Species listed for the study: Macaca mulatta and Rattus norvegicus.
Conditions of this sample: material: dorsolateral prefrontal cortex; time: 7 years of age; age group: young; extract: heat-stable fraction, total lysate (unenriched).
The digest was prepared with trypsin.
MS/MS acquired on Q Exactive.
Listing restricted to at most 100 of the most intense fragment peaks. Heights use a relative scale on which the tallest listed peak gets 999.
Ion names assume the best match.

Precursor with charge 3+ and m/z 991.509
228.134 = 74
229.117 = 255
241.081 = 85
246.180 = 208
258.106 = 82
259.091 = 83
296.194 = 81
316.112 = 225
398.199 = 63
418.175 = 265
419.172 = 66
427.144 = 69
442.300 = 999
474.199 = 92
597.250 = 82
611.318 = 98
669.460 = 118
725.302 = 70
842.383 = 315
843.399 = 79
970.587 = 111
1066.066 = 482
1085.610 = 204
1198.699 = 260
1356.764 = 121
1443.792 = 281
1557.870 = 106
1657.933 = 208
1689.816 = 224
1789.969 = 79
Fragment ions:
m/z 228.134: int(NL)
m/z 229.117: b2
m/z 241.081: int(EE-18)
m/z 246.180: y2
m/z 258.106: int(GEA)
m/z 259.091: int(EE)
m/z 296.194: int(VPV)
m/z 316.112: int(EEG)
m/z 442.300: y4
m/z 474.199: int(PSSAM)
m/z 597.250: b6-18
m/z 669.460: y6
m/z 842.383: b8
m/z 970.587: y9
m/z 1066.066: y21^2
m/z 1085.610: y10
m/z 1198.699: y11
m/z 1356.764: y13
m/z 1443.792: y14
m/z 1657.933: y16
Suggested sequence: VEEGEANLPSSAMTLSSAIDSVDKVPVVK (90%)
PTMs: none
Cleavages seen: 11 of 28
Source protein: Putative monooxygenase p33MONOX (KIAA1191, A0A1D5QAK4)
Protein positions: 70-98
Protein's organism: Macaca mulatta
Residues the ladder does not order: V1-E2, E3-L8, P9-M13, T14-L15, S17-A18, S21-D23, K24-V25, P26-V27, V28-K29